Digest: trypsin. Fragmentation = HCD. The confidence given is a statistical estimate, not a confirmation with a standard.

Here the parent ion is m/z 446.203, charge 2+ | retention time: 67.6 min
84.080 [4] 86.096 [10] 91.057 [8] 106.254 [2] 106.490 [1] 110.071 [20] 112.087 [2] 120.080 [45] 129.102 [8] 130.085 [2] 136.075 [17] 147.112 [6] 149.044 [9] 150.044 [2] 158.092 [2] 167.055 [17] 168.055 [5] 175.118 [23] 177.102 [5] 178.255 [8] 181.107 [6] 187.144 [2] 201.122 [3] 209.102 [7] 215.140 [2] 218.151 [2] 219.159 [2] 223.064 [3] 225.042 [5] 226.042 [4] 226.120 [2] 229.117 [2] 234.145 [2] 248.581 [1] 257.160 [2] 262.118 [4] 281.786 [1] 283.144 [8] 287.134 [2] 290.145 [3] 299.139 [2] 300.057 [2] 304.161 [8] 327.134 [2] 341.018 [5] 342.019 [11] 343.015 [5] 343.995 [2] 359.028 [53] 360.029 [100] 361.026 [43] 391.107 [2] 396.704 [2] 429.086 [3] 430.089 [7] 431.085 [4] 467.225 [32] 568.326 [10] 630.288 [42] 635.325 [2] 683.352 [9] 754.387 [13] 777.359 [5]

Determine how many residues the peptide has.
7 residues.

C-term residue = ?
R, that is, arginine.

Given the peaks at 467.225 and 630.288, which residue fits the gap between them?
With a residue mass of 163.063, tyrosine (Y) matches the gap of 163.063.

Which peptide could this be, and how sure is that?
GGFYYER
Reliability: very strong, 99%
Not ruled out: n/a

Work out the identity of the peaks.
120.080 (immonium F), 630.288 (y4), 467.225 (y3), 175.118 (y1), 136.075 (immonium Y), 304.161 (y2), 777.359 (y5), 262.118 (b3), 158.092 (y1-NH3), 287.134 (y2-NH3), 112.087 (immonium R-NH3)

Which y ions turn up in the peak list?
y1, y2, y3, y4 and y5.

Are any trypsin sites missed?
No missed cleavages.

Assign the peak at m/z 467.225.
You are looking at y3 at m/z 467.225, which corresponds to the last 3 residues (YER), charge 1+.

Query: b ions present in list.
b3.